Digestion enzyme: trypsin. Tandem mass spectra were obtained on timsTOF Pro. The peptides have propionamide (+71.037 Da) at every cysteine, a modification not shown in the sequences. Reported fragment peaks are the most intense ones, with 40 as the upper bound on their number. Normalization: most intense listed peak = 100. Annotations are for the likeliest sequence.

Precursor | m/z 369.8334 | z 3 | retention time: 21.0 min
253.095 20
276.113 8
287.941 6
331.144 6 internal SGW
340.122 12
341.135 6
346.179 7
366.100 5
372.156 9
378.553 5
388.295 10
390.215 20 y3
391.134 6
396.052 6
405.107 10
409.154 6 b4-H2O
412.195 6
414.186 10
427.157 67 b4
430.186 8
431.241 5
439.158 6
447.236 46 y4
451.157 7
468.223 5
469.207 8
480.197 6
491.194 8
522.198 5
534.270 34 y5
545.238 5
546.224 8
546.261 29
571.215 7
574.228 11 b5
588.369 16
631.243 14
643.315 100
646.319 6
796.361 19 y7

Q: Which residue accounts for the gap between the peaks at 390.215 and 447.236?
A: Measured gap 57.021 versus residue mass 57.021: a match to glycine (G).

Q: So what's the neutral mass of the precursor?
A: Evaluating 3 × (m/z − 1.00728) gives 1106.478 Da.

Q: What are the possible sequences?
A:
1) SSHDFSGWGK - 99%

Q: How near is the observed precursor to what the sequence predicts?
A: Theoretical m/z = 369.8333, thus error = +0.2 ppm.